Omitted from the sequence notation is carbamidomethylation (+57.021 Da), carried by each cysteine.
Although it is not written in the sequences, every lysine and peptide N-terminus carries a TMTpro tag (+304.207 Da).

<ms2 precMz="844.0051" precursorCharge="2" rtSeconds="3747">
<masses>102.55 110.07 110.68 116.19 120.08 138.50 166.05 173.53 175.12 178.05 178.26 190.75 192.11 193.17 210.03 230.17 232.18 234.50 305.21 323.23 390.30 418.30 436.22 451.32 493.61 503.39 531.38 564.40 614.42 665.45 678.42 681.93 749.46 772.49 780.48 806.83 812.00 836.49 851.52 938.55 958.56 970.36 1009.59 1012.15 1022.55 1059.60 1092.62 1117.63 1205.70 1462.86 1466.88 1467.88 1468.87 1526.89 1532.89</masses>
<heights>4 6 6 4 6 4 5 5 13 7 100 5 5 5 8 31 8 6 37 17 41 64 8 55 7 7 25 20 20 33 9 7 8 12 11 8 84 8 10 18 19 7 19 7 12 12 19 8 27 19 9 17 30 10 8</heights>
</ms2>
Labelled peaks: [(451.32, "y1 +K"), (564.40, "y2 +L"), (665.45, "y3 +T"), (780.48, "y4 +D"), (851.52, "y5 +A"), (938.55, "y6 +S"), (1009.59, "y7 +A"), (418.30, "b1 +I"), (531.38, "b2 +L"), (678.42, "b3 +M(+15.99)"), (749.46, "b4 +A"), (836.49, "b5 +S"), (1022.55, "b7 +AD"), (1092.62, "y8-CH4SO"), (1205.70, "y9-CH4SO"), (614.42, "b3-CH4SO"), (772.49, "b5-CH4SO"), (958.56, "b7-CH4SO"), (1059.60, "b8-CH4SO"), (390.30, "a1"), (503.39, "a2"), (812.00, "precursor-CH4SO++"), (305.21, "cleaved tag")]
Proposed peptide: ILM(+15.99)ASADTLK
Conf.: 99%
Alternative assignments: nothing close
Modifications: oxidation on M3
Chemical formula: C62[13C]14H133N13[15N]4O22S
Monoisotopic mass: 1685.9883 Da
Error: +4.4 ppm
Intensity explained: 59%
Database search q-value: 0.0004
Organism: Mus musculus
Measured neutral mass: 1685.996 Da
Order taken from the database: none

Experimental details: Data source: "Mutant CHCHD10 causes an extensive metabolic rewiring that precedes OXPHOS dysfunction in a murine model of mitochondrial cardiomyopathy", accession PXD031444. The sample under study is from Mus musculus. Enzyme: trypsin. Tandem mass spectra were obtained on Orbitrap Fusion Lumos by means of HCD fragmentation.